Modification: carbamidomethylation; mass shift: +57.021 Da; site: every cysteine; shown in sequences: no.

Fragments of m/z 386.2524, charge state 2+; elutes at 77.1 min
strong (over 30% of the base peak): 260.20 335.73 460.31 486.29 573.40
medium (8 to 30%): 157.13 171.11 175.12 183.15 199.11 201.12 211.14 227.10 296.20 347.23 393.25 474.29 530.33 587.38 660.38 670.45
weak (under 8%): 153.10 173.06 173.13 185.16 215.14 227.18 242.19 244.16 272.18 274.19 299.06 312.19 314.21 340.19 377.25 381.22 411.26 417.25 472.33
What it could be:
1. TPLLSLK: 99%
Modifications: none; Calculated monoisotopic mass: 770.4902 Da; Precursor error: +0.1 ppm; Backbone bonds with an ion: 5 of 6; Species: Aquifex aeolicus; Precursor neutral mass: 770.490 Da; Order not fixed by the main ion series: L6-K7
Identified fragments:
- y2+, 260.20
- y3+, 347.23
- y4+, 460.31
- y5+, 573.40
- y6+, 670.45
- y6++, 335.73
- b2+, 199.11
- b3+, 312.19
- y2-H2O+, 242.19
- a2+, 171.11
- parent-H2O++, 377.25
- int. LS-CO, 173.13
- int. PL-CO, 183.15
- int. LS, 201.12
- int. PL, 211.14
- int. LL, 227.18
- int. LLS-H2O, 296.20
- int. LLS, 314.21
- int. PLLS, 411.26

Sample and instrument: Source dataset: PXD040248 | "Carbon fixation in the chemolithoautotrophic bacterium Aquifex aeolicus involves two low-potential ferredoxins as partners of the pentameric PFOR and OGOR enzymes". The sample comes from Aquifex aeolicus. Sample details: strain: VF5; material: cells; medium: SME mineral medium with thiosulfate under H2/CO2; time: late exponential phase; extract: total protein extract (5% SDS), S-Trap digestion. Digestion: trypsin. The instrument in this experiment was Q Exactive; ions were fragmented by HCD.